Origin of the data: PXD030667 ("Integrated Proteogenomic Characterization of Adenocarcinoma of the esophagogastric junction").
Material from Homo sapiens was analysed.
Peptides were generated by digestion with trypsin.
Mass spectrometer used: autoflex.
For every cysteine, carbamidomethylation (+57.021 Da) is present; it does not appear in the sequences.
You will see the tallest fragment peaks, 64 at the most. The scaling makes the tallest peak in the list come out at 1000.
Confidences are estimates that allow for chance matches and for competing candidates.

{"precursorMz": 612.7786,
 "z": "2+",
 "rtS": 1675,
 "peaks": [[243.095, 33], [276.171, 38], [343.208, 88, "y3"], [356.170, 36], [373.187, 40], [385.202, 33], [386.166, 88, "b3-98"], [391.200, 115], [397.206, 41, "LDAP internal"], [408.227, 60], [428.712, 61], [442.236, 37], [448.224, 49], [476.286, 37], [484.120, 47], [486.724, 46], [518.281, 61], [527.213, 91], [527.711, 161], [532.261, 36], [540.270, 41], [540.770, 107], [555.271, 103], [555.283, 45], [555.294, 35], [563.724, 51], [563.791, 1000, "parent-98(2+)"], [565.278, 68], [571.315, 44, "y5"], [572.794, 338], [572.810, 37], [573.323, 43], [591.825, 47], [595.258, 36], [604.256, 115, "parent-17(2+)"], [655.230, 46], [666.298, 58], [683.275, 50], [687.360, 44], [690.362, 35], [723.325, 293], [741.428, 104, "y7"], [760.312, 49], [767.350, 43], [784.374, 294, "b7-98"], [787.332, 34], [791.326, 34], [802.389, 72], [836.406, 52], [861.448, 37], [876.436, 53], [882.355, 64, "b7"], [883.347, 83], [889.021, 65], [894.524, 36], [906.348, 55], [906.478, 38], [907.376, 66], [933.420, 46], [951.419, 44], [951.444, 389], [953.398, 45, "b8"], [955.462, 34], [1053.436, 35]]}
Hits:
1) RCS[Phospho]GLLDAPR (prob. 90%)
Molecular formula: C46H82N17O18PS
Mass error: -4.5 ppm
Share of listed intensity explained: 34%
Bonds covered: 4 of 9
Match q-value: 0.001
Protein match: Microtubule-associated serine/threonine-protein kinase 2 (MAST2, Q6P0Q8)
Protein positions: 929-938
Taxon: Homo sapiens
Measured neutral mass: 1223.543 Da
Stretches of unproven order: R1-S3, G4-L5, L6-D7, P9-R10